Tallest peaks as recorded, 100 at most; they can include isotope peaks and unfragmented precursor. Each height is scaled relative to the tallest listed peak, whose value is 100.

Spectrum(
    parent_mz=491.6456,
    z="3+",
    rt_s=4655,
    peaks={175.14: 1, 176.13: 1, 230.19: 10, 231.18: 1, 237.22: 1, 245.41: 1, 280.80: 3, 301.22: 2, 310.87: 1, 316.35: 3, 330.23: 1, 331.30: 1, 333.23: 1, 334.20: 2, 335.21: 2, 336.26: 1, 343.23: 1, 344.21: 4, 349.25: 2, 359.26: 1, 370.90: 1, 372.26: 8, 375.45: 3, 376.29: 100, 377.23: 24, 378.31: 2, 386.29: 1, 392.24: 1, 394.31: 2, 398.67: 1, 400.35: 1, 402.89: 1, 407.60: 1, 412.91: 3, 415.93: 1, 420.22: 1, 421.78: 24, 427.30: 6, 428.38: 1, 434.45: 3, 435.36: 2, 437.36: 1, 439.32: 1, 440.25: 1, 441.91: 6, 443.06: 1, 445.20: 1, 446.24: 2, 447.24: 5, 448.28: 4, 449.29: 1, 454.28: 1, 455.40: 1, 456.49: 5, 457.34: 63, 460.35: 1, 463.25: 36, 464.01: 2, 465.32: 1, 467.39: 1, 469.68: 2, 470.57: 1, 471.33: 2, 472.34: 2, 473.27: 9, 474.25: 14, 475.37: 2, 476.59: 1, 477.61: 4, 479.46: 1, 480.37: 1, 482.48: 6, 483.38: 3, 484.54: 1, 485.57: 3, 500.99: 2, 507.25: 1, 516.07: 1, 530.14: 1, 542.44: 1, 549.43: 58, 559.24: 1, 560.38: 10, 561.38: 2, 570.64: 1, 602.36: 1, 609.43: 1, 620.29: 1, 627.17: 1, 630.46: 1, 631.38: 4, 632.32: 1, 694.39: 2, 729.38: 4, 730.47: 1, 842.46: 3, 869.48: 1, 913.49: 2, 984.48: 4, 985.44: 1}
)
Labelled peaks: y1 376.29 | y3 560.38 | y3 2+ 280.80 | y4 631.38 | y4 2+ 316.35 | b4 729.38 | b5 842.46 | b5 2+ 421.78 | b6 913.49 | b6 2+ 457.34 | b7 984.48 | b8 2+ 549.43 | y2-H2O 471.33 | b5-H2O 2+ 412.91 | y1 isotope 377.23 | y3 isotope 561.38 | y4 isotope 632.32 | b4 isotope 730.47 | b7 isotope 985.44
Proposed peptide: [+229.1629]-IEQELAAIK[+229.1629]
P(correct): 0.90
Elemental formula: C61[13C]8H119N13[15N]2O19
Calculated mass: 1471.9016 Da
Mass error: +9.1 ppm
Backbone bonds with an ion: 5 of 8
Neutral mass: 1471.915 Da

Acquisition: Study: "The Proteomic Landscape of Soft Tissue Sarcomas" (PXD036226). Sample: Homo sapiens. Sample details: material: formalin-fixed paraffin-embedded tumour tissue; clinical group: soft tissue sarcoma; mixed: 10 sarcoma patient samples plus pooled reference; fraction: high-pH fraction 04. The peptides result from digestion with trypsin. The fragmentation method was CID, and the measurements were made on Orbitrap Fusion Lumos. The fragment scans are low resolution (about ±0.5 m/z).